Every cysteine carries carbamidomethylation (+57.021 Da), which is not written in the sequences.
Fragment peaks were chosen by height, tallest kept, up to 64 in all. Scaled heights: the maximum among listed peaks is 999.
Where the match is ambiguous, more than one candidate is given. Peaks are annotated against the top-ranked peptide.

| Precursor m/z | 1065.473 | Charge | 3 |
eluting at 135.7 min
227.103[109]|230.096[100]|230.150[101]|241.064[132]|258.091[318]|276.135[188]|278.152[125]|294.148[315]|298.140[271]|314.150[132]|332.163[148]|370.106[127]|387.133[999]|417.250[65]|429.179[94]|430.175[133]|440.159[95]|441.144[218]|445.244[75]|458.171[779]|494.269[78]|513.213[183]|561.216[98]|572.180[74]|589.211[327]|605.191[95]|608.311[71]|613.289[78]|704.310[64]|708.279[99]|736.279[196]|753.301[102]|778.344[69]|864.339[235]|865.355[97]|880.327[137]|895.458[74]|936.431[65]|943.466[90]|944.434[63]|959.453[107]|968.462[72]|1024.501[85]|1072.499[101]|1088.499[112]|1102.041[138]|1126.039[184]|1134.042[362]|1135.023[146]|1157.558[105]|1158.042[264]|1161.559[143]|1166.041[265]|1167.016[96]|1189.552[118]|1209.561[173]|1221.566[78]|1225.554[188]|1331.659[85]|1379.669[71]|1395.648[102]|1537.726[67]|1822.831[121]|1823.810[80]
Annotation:
ion	m/z
int. PE	227.10
a_2	230.10
y_2-CH4SO	230.15
b_2	258.09
int. FQ	276.14
y_2	294.15
int. PEA	298.14
int. PSF-H2O	314.15
int. PSF	332.16
b_3	387.13
int. PEAM	429.18
a_4	430.18
b_4-H2O	440.16
int. PSFL	445.24
b_4	458.17
y_4	494.27
a_5	561.22
b_5	589.21
y_5	608.31
int. PEAMFQ	704.31
b_6	736.28
b_7	864.34
y_8-CH4SO	895.46
y_8	959.45
y_9-CH4SO	1024.50
y_9	1088.50
y_21-CH4SO^2+	1134.04
y_10-CH4SO	1161.56
y_21^2+	1166.04
y_10	1225.55
y_12-CH4SO	1331.66
y_12	1395.65
y_17-CH4SO	1822.83
First choice: CPEAMFQPSFLGM(+15.99)ESAGIHETSYNSIM(+15.99)K
Posterior probability: 0.90
Explained intensity: 65% | Cleavages seen: 13 of 27 | Protein: Actin-1 (act-1, P0DM41) | Position in protein: 258-285 | Taxon: Caenorhabditis elegans | Neutral mass: 3193.397 Da

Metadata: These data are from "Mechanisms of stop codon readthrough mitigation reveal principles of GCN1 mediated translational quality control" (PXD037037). The study covers Caenorhabditis elegans and Homo sapiens. Proteolytic enzyme: trypsin. Measured on Q Exactive HF (HCD).